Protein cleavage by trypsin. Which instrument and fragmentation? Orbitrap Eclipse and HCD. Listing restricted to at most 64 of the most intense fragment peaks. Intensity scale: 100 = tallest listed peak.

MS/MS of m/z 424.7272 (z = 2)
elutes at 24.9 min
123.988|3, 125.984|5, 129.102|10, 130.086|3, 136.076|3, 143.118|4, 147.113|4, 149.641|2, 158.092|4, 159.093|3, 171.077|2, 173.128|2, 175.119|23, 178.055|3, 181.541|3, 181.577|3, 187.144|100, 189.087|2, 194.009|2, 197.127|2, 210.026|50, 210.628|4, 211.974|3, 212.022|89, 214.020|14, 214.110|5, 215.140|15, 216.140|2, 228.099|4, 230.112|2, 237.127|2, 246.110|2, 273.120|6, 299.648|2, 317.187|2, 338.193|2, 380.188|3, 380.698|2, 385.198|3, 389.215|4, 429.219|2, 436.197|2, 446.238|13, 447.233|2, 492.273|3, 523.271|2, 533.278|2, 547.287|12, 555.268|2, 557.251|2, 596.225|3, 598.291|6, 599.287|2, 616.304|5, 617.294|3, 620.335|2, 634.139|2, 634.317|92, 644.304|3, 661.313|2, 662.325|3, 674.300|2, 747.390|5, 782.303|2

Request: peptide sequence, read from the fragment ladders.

Neutral precursor mass: 847.440 Da, from m/z 424.7272 at charge 2+.

y ions: C-terminus first, starting mass water plus a proton (19.018):
y1 175.119: +156.101 = R
y3 389.215: +214.096 = a mass that would fit D + V
y4 446.238: +57.023 = G
y5 547.287: +101.049 = T
y6 634.317: +87.030 = S
y7 747.390: +113.073 = L/I
Final y -> MH+: 101.06 = T

These singly charged ions give only part of the sequence: TLSTG<gap 214.096>R. Mass does not tell L from I, so L stands for either.

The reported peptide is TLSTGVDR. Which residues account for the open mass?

- VD: calculated 214.095, observed 214.096
The peptide's calculated mass is 847.440 Da.

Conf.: secure, 99%
Ion assignments: 175.12 is y1, 389.22 is y3, 446.24 is y4, 547.29 is y5, 634.32 is y6, 747.39 is y7, 215.14 is b2, 158.09 is y1-NH3, 273.12 is y2-NH3, 616.30 is y6-H2O, 617.29 is y6-NH3, 197.13 is b2-H2O, 187.14 is a2, 171.08 is internal ST-H2O, 189.09 is internal ST, 228.10 is internal STG-H2O, 246.11 is internal STG